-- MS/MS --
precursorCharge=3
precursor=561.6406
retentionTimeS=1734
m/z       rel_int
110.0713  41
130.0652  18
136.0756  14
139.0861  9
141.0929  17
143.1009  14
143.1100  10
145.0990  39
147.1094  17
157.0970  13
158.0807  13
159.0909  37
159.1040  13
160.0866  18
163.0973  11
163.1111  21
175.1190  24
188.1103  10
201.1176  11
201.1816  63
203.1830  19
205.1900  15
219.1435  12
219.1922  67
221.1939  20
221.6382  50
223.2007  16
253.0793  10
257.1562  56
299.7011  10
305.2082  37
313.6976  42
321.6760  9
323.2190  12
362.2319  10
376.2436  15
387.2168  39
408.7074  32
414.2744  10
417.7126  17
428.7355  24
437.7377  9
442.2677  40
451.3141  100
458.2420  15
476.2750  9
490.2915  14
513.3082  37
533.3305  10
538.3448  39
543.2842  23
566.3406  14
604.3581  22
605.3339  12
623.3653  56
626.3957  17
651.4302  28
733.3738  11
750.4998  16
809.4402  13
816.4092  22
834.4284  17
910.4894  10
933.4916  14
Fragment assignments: 451.3141 is y1+, 566.3406 is y2+, 623.3653 is y3+, 809.4402 is y4+, 910.4894 is y5+, 442.2677 is b1+, 221.6382 is b1++, 513.3082 is b2+, 257.1562 is b2++, 626.3957 is b3+, 313.6976 is b3++, 387.2168 is b4++, 437.7377 is b5++, 428.7355 is b5-H2O++, 414.2744 is a1+, 110.0713 is imm(H), 159.0909 is imm(W), 305.2082 is cleaved tag
Possible sequences:
* [iTRAQ8plex]-HALM[Oxidation]TWGDK[iTRAQ8plex]: firm
Formula: C61[13C]14H119N19[15N]2O20S; Intensity explained: 43%; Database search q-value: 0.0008; Protein: Myosin regulatory light chain 2 (C7M84_013542, B7SNI3); Residues: 126-134; Protein's organism: Penaeus vannamei; Precursor neutral mass: 1681.900 Da

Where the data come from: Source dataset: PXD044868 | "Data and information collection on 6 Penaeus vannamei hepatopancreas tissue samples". Sample: Penaeus vannamei. Conditions of this sample: material: hepatopancreas; treatment: white spot syndrome virus infection; time: 12 h post infection. The protease used was trypsin. The spectra were recorded on Q Exactive HF.